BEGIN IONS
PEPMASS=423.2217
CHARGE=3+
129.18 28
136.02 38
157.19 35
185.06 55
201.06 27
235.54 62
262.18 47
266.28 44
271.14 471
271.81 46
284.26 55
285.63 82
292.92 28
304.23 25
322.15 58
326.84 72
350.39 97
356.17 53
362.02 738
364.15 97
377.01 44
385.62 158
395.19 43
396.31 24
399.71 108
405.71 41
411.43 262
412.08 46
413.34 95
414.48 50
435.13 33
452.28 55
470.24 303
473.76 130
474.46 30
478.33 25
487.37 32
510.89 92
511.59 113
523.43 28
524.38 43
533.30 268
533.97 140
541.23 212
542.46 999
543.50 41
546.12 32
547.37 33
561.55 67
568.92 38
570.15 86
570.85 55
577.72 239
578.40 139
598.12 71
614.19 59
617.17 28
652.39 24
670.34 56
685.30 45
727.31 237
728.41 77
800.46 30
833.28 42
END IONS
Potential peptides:
* LAHLYEAGEHK (99%)
Modified residues: none; Formula: C57H86N16O17; Monoisotopic mass: 1266.6357 Da; Precursor error: +6.0 ppm; Intensity explained: 65%; Bond coverage: 9 of 10; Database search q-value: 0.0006; Protein's organism: Oryza sativa; Observed mass: 1266.643 Da; Order taken from the database: H10-K11
Explained peaks:
- 136.02: immonium Y
- 157.19: a2
- 185.06: b2
- 271.14: y5(2+)
- 284.26: y2
- 322.15: b3
- 362.02: y9(3+)
- 364.15: b6(2+)
- 385.62: y10(3+)
- 395.19: y3-H2O
- 399.71: b7(2+)
- 413.34: y3
- 470.24: y4
- 473.76: y8(2+)
- 533.30: y9-H2O(2+)
- 541.23: y5
- 542.46: y9(2+)
- 577.72: y10(2+)
- 670.34: y6
- 727.31: b6
- 728.41: b6 iso1
- 833.28: y7

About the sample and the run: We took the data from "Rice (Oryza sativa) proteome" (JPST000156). The sample analysed here came from Oryza sativa. Experimental condition: material: undifferentiated cultured cells; extract: tryptic digest; fraction: IEF fraction 4. Digestion protease: trypsin. Instrument | LTQ Orbitrap. Fragment m/z values are accurate only to about 0.5.